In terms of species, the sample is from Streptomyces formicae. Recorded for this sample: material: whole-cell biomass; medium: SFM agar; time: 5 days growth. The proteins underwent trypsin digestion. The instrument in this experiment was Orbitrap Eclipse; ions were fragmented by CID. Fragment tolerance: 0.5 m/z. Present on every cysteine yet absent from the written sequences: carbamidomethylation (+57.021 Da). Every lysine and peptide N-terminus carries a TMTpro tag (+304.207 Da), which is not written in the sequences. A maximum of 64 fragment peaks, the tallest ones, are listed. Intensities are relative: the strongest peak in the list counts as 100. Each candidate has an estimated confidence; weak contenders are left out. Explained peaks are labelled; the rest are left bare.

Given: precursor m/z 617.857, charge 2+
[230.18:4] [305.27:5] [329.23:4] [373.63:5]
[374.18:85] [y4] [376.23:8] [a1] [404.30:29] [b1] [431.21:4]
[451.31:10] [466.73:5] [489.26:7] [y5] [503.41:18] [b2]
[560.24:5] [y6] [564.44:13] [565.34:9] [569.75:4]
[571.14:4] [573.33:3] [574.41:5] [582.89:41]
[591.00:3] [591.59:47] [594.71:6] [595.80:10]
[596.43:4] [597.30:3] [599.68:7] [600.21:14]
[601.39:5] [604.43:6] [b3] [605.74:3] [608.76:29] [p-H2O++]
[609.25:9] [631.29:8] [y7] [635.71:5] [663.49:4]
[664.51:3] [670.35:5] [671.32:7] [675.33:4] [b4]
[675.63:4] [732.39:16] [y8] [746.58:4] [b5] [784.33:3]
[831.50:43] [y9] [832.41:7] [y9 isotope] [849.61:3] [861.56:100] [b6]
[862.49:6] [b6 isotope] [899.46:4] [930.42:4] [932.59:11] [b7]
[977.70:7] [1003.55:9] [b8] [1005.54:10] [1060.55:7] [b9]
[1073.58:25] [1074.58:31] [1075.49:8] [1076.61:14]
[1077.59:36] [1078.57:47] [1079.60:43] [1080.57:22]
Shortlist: {"VVTAADAAGR": "confident, 99%"}
Elemental formula: C46[13C]7H92N14[15N]2O17; Calculated monoisotopic mass: 1233.7002 Da; Share of listed intensity explained: 44%; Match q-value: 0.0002; Organism: Streptomyces formicae; Neutral mass: 1233.699 Da; Order taken from the database: none